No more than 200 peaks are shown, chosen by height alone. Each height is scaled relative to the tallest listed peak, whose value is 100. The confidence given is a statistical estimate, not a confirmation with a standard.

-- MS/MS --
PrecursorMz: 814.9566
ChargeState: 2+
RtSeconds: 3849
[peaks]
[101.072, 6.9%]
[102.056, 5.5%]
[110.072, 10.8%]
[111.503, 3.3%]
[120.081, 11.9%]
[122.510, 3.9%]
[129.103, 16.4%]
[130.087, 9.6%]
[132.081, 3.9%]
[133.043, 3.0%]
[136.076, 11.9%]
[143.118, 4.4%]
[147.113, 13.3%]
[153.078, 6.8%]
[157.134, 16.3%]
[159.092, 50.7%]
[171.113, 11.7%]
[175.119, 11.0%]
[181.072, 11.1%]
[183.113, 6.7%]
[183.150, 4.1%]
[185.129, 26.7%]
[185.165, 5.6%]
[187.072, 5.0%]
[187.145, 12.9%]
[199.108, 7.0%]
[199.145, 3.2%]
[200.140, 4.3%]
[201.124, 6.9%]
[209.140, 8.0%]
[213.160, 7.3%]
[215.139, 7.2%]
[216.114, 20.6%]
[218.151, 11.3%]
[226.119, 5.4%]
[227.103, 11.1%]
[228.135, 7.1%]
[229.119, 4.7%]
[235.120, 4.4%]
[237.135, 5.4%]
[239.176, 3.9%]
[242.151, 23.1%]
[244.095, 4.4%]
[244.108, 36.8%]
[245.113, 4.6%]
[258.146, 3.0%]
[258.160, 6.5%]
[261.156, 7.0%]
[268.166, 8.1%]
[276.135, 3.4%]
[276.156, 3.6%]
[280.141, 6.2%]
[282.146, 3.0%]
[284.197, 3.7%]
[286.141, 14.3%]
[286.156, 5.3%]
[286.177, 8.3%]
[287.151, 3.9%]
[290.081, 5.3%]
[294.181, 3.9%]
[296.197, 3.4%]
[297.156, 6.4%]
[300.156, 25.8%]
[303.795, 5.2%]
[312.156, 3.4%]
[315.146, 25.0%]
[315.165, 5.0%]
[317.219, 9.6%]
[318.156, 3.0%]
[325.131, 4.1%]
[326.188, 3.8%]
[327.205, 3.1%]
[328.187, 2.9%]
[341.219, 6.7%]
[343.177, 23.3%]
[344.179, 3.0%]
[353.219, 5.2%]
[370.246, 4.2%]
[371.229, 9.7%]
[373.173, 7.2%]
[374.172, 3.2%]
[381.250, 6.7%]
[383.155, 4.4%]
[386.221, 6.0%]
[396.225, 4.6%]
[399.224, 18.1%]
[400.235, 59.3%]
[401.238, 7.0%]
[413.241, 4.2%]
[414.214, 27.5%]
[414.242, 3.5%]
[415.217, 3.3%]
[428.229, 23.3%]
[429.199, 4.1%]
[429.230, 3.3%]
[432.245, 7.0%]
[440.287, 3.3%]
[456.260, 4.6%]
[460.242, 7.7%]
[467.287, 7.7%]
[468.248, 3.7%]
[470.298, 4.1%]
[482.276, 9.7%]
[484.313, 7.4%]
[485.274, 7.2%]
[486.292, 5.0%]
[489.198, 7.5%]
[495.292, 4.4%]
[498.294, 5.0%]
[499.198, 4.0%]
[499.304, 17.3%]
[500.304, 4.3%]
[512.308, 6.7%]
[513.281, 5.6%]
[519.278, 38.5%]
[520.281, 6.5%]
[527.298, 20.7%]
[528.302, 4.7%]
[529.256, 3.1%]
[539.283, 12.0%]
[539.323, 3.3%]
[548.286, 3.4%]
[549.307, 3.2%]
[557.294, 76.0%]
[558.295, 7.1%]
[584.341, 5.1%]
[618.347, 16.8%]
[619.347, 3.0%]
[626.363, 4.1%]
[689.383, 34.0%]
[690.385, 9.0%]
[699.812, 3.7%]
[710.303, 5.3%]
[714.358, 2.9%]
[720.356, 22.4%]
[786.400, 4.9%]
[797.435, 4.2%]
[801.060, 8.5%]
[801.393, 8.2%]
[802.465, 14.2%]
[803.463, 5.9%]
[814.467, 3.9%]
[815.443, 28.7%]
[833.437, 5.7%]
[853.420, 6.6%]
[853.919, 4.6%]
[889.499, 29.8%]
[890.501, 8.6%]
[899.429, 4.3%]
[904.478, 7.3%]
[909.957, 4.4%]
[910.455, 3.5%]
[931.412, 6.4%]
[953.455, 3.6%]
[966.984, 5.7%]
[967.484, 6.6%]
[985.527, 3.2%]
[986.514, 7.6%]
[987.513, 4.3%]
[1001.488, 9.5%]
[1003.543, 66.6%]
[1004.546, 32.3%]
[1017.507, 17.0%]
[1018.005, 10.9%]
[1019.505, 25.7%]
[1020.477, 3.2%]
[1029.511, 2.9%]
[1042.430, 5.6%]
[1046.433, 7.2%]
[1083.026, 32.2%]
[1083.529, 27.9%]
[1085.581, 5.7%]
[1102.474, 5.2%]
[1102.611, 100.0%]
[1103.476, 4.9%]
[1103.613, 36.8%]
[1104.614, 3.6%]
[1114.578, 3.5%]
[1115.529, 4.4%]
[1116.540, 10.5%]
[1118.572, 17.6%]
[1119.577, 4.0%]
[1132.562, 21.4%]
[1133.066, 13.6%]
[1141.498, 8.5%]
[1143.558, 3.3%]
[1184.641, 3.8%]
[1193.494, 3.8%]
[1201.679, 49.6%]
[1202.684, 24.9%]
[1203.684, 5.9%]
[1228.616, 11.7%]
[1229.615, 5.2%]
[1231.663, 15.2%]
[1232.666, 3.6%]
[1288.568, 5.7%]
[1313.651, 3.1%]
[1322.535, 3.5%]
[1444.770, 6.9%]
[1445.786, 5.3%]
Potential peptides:
1) LAGWVVNSIAVSDVAK [99%]
Modified residues: none | Elemental formula: C74H121N19O22 | Theoretical neutral mass: 1627.8934 Da | Precursor error: +3.2 ppm | Bond coverage: 14 of 15 | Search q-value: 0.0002 | Protein match: Protein HTATIP2 (LOC116294706, A0A6P8HP99) | Residues: 195-210 | Order not shown by the fragments: L1-A2
Assigned peaks: 147.113 (y(1)), 218.151 (y(2)), 317.219 (y(3)), 432.245 (y(4)), 519.278 (y(5)), 618.347 (y(6)), 689.383 (y(7)), 802.465 (y(8)), 889.499 (y(9)), 1003.543 (y(10)), 1102.611 (y(11)), 1201.679 (y(12)), 1444.770 (y(14)), 185.129 (b(2)), 242.151 (b(3)), 428.229 (b(4)), 527.298 (b(5)), 626.363 (b(6)), 129.103 (y(1)-H2O), 130.087 (y(1)-NH3), 200.140 (y(2)-H2O), 201.124 (y(2)-NH3), 985.527 (y(10)-H2O), 986.514 (y(10)-NH3), 1085.581 (y(11)-NH3), 157.134 (a(2)), 400.235 (a(4)), 499.304 (a(5)), 258.146 (internal-AVS), 284.197 (internal-IAV), 286.141 (internal-DVA), 297.156 (internal-NSI-H2O), 315.146 (internal-AGW), 315.165 (internal-NSI), 343.177 (internal-GWV), 371.229 (internal-SIAV), 373.173 (internal-AVSD), 414.214 (internal-AGWV), 159.092 (Imm-W), 344.179 (internal-GWV M+1), 374.172 (internal-AVSD M+1), 401.238 (a(4) M+1), 415.217 (internal-AGWV M+1), 429.230 (b(4) M+1), 500.304 (a(5) M+1), 520.281 (y(5) M+1), 528.302 (b(5) M+1), 619.347 (y(6) M+1), 690.385 (y(7) M+1), 803.463 (y(8) M+1), 890.501 (y(9) M+1), 987.513 (y(10)-NH3 M+1), 1004.546 (y(10) M+1), 1103.613 (y(11) M+1), 1104.614 (y(11) M+2), 1202.684 (y(12) M+1), 1203.684 (y(12) M+2), 1445.786 (y(14) M+1)

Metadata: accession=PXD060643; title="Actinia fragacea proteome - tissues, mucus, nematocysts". The sample originates from Actinia fragacea. Sample details: extract: SDT buffer protein extract, trypsin digest. Proteolysis was carried out with trypsin. The measurements used Q Exactive HF as the mass spectrometer and HCD for fragmentation.